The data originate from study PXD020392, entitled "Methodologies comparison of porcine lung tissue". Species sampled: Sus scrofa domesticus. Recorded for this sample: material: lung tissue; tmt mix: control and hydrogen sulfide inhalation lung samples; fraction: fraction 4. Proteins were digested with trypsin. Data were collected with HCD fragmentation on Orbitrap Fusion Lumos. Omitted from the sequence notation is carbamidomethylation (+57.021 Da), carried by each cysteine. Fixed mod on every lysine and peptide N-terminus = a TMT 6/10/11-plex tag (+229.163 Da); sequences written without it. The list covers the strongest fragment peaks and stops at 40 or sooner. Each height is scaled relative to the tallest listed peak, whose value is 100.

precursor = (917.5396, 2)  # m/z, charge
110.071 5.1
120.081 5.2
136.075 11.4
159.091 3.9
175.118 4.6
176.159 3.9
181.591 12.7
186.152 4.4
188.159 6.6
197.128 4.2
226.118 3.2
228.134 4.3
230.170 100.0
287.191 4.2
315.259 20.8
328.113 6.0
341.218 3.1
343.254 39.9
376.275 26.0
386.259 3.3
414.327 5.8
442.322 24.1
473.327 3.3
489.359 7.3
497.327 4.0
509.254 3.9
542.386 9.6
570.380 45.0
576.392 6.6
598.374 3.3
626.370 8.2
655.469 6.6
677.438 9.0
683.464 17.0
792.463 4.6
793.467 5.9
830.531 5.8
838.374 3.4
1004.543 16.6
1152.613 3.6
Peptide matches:
* LVQLFPDDTSLK: 0.99
Modifications: only the fixed ones; Molecular formula: C79[13C]8H142N16[15N]2O24; Calculated mass: 1833.0653 Da; Precursor error: -0.4 ppm; Share of listed intensity explained: 78%; Stretches of unproven order: P6-D7
Annotated peaks:
ion	m/z
y1 +K	376.275
y2 +L	489.359
y3 +S	576.392
y4 +T	677.438
y5 +D	792.463
y7 +PD	1004.543
b1 +L	343.254
b2 +V	442.322
b3 +Q	570.380
b4 +L	683.464
b5 +F	830.531
a1	315.259
a2	414.327
a3	542.386
a4	655.469
VQ internal	228.134
PDD internal	328.113
VQL internal	341.218
imm(F)	120.081
tag ion	230.170